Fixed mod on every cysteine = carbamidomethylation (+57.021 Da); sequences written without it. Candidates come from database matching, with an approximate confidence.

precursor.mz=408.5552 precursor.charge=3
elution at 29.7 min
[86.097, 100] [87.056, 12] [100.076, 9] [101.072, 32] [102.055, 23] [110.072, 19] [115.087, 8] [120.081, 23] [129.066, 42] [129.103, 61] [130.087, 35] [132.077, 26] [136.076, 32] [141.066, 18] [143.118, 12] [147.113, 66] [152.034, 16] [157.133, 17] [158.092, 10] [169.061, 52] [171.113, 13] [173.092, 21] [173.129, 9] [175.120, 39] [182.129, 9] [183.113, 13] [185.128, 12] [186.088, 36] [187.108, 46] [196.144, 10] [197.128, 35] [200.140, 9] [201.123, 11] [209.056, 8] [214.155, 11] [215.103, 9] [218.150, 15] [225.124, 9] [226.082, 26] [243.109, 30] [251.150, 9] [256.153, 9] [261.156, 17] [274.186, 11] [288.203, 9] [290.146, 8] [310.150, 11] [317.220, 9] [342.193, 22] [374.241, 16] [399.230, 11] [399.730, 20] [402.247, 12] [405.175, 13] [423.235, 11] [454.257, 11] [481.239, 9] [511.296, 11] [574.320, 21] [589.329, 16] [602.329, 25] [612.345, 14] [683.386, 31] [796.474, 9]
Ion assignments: 147.113 y(1), 261.156 y(2), 374.241 y(3), 511.296 y(4), 256.153 y(4)++, 612.345 y(5), 683.386 y(6), 342.193 y(6)++, 796.474 y(7), 186.088 b(2), 129.103 y(1)-H2O, 130.087 y(1)-NH3, 454.257 y(8)-NH3++, 169.061 b(2)-NH3, 158.092 a(2), 310.150 ATH internal, 423.235 IATH internal, 86.097 imm L/I, 87.056 imm N, 101.072 imm Q, 110.072 imm H
Proposed peptide: GQNQIATHLNK
P(correct): 99%
Not ruled out: none in contention
Modified residues: none | Elemental formula: C51H86N18O17 | Precursor error: +1.6 ppm | Share of listed intensity explained: 44% | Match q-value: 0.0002 | Protein match: Trifunctional enzyme subunit alpha, mitochondrial (ech-1.2, Q9GYT0) | Protein positions: 417-427

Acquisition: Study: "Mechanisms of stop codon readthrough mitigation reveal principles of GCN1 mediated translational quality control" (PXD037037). The study's record names Caenorhabditis elegans and Homo sapiens. The digesting enzyme was trypsin. Instrument: Q Exactive HF (fragmentation by HCD).